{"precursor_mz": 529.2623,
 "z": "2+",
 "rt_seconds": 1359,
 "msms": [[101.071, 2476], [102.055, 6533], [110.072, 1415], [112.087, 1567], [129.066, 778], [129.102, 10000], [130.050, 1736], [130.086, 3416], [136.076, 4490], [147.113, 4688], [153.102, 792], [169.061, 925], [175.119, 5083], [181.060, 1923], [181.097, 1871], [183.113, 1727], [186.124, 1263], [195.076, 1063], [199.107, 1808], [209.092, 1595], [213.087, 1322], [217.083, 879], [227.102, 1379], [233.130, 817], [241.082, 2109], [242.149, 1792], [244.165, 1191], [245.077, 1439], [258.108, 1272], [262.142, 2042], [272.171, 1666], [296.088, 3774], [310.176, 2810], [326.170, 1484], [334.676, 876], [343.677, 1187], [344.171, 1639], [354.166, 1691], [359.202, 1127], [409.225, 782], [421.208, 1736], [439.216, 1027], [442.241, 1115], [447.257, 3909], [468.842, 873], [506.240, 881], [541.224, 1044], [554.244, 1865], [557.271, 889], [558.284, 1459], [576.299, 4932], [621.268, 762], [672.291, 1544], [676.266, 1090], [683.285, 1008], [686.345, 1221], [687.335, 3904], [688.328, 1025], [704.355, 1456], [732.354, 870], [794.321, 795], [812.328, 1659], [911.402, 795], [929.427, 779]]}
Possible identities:
* [Gln->pyro-Glu]-QEIQEGKDK (prob. 0.99)
Mods: cyclisation to pyroglutamate on the N-terminus
Chemical formula: C44H72N12O18
Calculated monoisotopic mass: 1056.5088 Da
Precursor error: +1.2 ppm
Intensity explained: 46%
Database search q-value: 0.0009
Protein match: AT-rich interactive domain-containing protein 5B (ARID5B, Q14865)
Species: Homo sapiens
Residues whose order the peaks leave open: Q1-E2, G6-K7
Fragment matches:
mz,ion
101.071,Q immonium
102.055,E immonium
129.102,y1-18
130.086,y1-17
147.113,y1
213.087,a2
241.082,b2
262.142,y2
326.170,a3
343.677,y6-18^2+
344.171,y6-17^2+
354.166,b3
409.225,y7^2+
447.257,y4
558.284,y5-18
576.299,y5
686.345,y6-18
687.335,y6-17
704.355,y6
911.402,b8

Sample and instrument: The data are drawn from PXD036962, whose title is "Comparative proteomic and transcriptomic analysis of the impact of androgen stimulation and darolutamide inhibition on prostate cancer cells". Sample origin: Homo sapiens. Experimental condition: strain: VCaP; material: prostate cancer cell line. The peptides result from digestion with trypsin. Fragmentation by HCD; spectra measured on Q Exactive Plus.